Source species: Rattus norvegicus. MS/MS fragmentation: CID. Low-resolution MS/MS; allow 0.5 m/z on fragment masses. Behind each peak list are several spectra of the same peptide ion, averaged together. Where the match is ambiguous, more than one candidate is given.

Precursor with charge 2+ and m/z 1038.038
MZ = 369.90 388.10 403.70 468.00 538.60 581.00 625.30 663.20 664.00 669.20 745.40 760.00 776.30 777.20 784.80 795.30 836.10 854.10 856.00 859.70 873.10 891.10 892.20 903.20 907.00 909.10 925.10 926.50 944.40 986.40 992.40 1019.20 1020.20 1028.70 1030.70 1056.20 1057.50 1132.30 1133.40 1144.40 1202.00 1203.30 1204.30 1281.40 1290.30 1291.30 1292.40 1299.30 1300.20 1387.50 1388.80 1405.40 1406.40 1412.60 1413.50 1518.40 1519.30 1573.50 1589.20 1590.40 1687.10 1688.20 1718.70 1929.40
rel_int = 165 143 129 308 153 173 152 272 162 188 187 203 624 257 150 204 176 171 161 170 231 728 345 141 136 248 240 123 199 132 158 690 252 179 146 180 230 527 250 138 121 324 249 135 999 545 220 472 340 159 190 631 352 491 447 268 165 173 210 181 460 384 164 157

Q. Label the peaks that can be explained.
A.
y11: 1290.30
y7: 891.10
y8: 1019.20
y12: 1405.40
y6: 776.30
y11 M+1: 1291.30
y9: 1132.30
b14: 1412.60
b13: 1299.30
b14 M+1: 1413.50
y12 M+1: 1406.40
y7 M+1: 892.20
b13 M+1: 1300.20
y10: 1203.30
b5-H2O: 468.00
y5: 663.20
y13: 1518.40
y6 M+1: 777.20
y8 M+1: 1020.20
y9 M+1: 1133.40
y10 M+1: 1204.30
y16²⁺: 909.10
b10-H2O: 925.10
y7-H2O: 873.10
y14²⁺: 795.30
y13²⁺: 760.00
b11: 1056.20
p-H2O²⁺: 1028.70
b9-H2O: 854.10
y15²⁺: 859.70
y3-H2O: 369.90
y13 M+1: 1519.30
y15: 1718.70
y12-H2O: 1387.50
y3: 388.10
b13-H2O: 1281.40

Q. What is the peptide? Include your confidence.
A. ASVVEALDSALKDIC[Carbamidomethyl]DQIK
Chance of being right: 0.99
Alternatives: none close

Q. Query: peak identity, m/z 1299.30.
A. At m/z 1299.30: b13, corresponding to the first 13 residues (ASVVEALDSALKD), charge 1+.

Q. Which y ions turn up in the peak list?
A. y3, y5, y6, y7, y8, y9, y10, y11, y12, y13, y14, y15 and y16.

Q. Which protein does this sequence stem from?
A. Sorbin and SH3 domain-containing protein 2 (Sorbs2, O35413), residues 819 to 837.